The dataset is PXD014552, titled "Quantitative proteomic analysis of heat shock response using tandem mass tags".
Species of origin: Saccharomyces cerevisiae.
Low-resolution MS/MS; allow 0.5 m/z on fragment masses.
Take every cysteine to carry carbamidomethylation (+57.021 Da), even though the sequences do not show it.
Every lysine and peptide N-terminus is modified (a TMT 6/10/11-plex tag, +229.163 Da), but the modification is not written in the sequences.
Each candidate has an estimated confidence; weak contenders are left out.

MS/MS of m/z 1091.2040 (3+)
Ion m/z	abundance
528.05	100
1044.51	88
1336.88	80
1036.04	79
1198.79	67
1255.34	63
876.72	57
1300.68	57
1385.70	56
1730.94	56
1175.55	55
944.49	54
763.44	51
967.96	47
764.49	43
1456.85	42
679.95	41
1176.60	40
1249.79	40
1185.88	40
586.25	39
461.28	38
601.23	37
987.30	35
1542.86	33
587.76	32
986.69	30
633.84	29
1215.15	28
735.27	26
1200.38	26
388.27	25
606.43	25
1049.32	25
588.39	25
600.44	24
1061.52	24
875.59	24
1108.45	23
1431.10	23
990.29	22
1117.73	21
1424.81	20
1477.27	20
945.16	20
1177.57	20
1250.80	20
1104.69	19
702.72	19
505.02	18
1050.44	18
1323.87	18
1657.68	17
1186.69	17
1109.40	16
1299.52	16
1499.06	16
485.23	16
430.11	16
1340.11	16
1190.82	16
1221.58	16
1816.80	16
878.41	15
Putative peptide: EALGSMGNDAPLACLNENPVLLYDYFR
Match confidence: 99%
PTMs: only the fixed ones
Molecular formula: C142[13C]4H224N35[15N]O45S2
Calculated monoisotopic mass: 3270.5892 Da
Precursor error: +0.3 ppm
Matched intensity: 36%
Peak assignments: 485.23 y3 +YFR; 763.44 y5 +YD; 876.72 y6 +L; 1185.88 y9 +PVL; 1299.52 y10 +N; 1542.86 y12 +NE; 1049.32 y17++; 875.59 b7; 1104.69 b9 +ND; 1175.55 b10 +A; 588.39 b10++; 1385.70 b12 +PL; 1456.85 b13 +A; 987.30 b17++; 1198.79 b21++; 1255.34 b22++ +L; 600.44 y4 or b4; 1336.88 y23++ or b23++; 1176.60 b10 13C; 1186.69 y9 13C